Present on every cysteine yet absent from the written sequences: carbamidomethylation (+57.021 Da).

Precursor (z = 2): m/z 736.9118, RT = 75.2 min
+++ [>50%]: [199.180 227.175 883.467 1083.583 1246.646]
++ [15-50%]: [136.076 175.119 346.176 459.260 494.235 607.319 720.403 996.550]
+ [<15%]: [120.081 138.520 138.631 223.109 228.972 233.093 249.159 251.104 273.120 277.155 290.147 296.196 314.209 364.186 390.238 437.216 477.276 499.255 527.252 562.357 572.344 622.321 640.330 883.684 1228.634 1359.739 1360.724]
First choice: IIYSLYILGFDR
How sure: confident, 99%
Alternatives: none
Molecular formula: C72H109N15O18
Calculated mass: 1471.8075 Da
Explained intensity: 93%
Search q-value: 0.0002
Observed mass: 1471.809 Da
Explained peaks:
a2: 199.180
y10: 1246.646
y7: 883.467
y9: 1083.583
b2: 227.175
y6: 720.403
imm Y: 136.076
y4: 494.235
y1: 175.119
y5: 607.319
y8: 996.550
int IYS-18: 346.176
b4-18: 459.260
int IYS: 364.186
int IY-28: 249.159
int YS: 251.104
int IY: 277.155
b3: 390.238
y11: 1359.739
int YSLY: 527.252
y10-18: 1228.634
b5-18: 572.344
y2-17: 273.120
int YS-18: 233.093
imm F: 120.081
y2: 290.147
int YS-28: 223.109
y3: 437.216

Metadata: The protease used was trypsin. Fragmentation was carried out by HCD, with Orbitrap Exploris 480 as the instrument.